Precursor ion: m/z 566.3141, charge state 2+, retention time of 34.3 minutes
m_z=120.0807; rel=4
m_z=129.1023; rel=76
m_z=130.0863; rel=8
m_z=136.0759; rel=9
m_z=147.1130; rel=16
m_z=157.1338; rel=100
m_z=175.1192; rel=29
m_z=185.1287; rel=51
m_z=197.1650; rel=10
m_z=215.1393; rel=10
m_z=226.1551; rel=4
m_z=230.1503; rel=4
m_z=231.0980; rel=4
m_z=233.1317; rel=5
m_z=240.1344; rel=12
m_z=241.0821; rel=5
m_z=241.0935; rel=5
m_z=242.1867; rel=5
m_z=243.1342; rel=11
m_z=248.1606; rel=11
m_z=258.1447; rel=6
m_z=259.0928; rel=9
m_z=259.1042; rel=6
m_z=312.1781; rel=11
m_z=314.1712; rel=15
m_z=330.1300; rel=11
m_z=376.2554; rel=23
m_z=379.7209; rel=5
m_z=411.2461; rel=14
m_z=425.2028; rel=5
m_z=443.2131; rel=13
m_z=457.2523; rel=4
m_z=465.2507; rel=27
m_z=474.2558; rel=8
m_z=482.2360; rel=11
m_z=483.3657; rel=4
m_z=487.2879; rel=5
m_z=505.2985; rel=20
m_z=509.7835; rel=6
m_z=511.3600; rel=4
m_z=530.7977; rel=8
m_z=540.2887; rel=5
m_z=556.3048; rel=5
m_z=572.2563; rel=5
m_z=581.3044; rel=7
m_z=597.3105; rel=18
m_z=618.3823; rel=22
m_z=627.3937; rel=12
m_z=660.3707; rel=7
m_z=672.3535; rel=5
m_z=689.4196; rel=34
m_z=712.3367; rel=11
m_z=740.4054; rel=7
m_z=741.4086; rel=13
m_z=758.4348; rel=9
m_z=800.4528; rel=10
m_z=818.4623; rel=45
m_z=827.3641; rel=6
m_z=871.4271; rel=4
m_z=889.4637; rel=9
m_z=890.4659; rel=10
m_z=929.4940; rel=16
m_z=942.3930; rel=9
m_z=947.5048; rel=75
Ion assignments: 147.1130 -> y1 +K, 248.1606 -> y2 +T, 376.2554 -> y3 +K, 505.2985 -> y4 +E, 618.3823 -> y5 +L, 689.4196 -> y6 +A, 818.4623 -> y7 +Q[+0.9840], 947.5048 -> y8 +E, 474.2558 -> y8^2, 530.7977 -> y9^2 +L, 185.1287 -> b2 +AL, 314.1712 -> b3 +E, 443.2131 -> b4 +Q[+0.9840], 129.1023 -> y1-H2O, 130.0863 -> y1-NH3, 230.1503 -> y2-H2O, 487.2879 -> y4-H2O, 800.4528 -> y7-H2O, 929.4940 -> y8-H2O, 465.2507 -> y8-H2O^2, 425.2028 -> b4-H2O, 157.1338 -> a2, 215.1393 -> int. LE-CO, 231.0980 -> int. EQ[+0.9840]-CO, 240.1344 -> int. EK-H2O, 241.0821 -> int. EQ[+0.9840]-H2O, 243.1342 -> int. LE, 258.1447 -> int. EK, 259.0928 -> int. EQ[+0.9840], 330.1300 -> int. EQ[+0.9840]A
Peptide candidates:
- ALEQ[+0.9840]ALEKTK, 0.99
PTMs: deamidation on Q4
Formula: C49H86N12O18
Calculated monoisotopic mass: 1130.6183 Da
Matched intensity: 70%
Source protein: Aminopeptidase N (ANPEP, P15144)
Position in protein: 936-945
Residues the ladder does not order: none

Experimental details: This sample is of Homo sapiens origin. Conditions of this sample: clinical group: histologically normal; time: fetal; material: gut; extract: basic reversed-phase peptide fractionation; method: basic reversed-phase fractionation, LTQ Orbitrap Elite; fraction: 15. The proteins had been digested by trypsin. The spectra were recorded with HCD fragmentation.